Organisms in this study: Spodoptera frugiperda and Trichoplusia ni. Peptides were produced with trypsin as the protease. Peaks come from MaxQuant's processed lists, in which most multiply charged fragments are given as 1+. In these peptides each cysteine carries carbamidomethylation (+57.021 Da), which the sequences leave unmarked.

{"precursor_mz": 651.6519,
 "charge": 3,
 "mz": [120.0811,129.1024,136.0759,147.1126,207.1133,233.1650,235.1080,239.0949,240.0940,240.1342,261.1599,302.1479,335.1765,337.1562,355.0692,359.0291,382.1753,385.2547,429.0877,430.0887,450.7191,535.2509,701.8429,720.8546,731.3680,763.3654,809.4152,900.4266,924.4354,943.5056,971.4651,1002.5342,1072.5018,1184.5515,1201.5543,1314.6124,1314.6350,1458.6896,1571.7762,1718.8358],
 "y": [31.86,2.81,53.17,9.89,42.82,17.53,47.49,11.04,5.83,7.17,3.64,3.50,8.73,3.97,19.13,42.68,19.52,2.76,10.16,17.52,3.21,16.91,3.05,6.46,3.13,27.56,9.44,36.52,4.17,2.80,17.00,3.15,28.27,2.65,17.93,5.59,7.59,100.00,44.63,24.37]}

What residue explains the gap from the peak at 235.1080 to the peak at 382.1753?
Taking the difference yields 147.0673, in agreement with phenylalanine (F), residue mass 147.0684.

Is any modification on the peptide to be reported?
Yes. Modification entry: deamidation on N13.

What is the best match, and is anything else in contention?
1. YAFLGSLETAHLN(deam)AEGMK 98%

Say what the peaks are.
| m/z | ion |
|---|---|
| 120.0811 | imm F |
| 129.1024 | y1-H2O |
| 136.0759 | imm Y |
| 147.1126 | y1 |
| 207.1133 | a2 |
| 233.1650 | internal FL-CO |
| 235.1080 | b2 |
| 261.1599 | internal FL |
| 335.1765 | y3 |
| 382.1753 | b3 |
| 450.7191 | y8++ |
| 535.2509 | y5 |
| 763.3654 | y7 |
| 900.4266 | y8 |
| 971.4651 | y9 |
| 1072.5018 | y10 |
| 1201.5543 | y11 |
| 1314.6350 | y12 |
| 1458.6896 | y14 |
| 1571.7762 | y15 |
| 1718.8358 | y16 |

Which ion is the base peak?
m/z 1458.6896 is assigned as y14, that is, the last 14 residues (GSLETAHLNAEGMK), charge 1+.

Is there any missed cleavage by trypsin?
It has none.